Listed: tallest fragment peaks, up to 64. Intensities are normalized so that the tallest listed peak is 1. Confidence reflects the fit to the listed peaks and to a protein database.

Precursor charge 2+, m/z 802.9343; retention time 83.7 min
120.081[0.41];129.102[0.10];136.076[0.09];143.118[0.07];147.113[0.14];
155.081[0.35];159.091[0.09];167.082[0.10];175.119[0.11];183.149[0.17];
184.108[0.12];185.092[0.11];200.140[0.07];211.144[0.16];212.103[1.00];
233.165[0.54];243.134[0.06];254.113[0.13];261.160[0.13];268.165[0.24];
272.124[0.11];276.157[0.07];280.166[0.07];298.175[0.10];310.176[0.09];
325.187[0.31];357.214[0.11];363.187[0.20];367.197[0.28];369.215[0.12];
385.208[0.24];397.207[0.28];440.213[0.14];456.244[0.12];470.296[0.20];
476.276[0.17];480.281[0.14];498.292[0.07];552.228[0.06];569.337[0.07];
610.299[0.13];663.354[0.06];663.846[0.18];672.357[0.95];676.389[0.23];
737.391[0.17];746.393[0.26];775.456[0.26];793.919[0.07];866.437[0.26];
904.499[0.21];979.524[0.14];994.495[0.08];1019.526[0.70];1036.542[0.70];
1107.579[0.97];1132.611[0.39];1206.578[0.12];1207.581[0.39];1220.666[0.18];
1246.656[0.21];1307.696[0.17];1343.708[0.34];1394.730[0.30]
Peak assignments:
175.119,y1
737.391,y6
866.437,y7
979.524,y8
1036.542,y9
1107.579,y10
1220.666,y11
1307.696,y12
1394.730,y13
746.393,y14++
211.144,b2
298.175,b3
385.208,b4
498.292,b5
280.166,b3-H2O
367.197,b4-H2O
480.281,b5-H2O
183.149,a2
357.214,a4
470.296,a5
167.082,int(PS-H2O)
185.092,int(PS)
243.134,int(LE)
254.113,int(PSS-H2O)
272.124,int(PSS)
456.244,int(PSSIA)
120.081,immonium F
Best hit: LPSSIAGLENFSLTR
Conf.: confident
Mods: none
Chemical formula: C71H117N19O23
Calculated monoisotopic mass: 1603.8570 Da
Error: -1.8 ppm
Explained intensity: 40%
Bond coverage: 10 of 14
Organism: Paracoccus denitrificans

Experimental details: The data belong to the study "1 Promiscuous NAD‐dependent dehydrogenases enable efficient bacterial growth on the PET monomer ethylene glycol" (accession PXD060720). Species of origin: Paracoccus denitrificans SD1. Conditions of this sample: material: cells. The protease here was trypsin. The measurements used Orbitrap Exploris 480 as the mass spectrometer and HCD for fragmentation.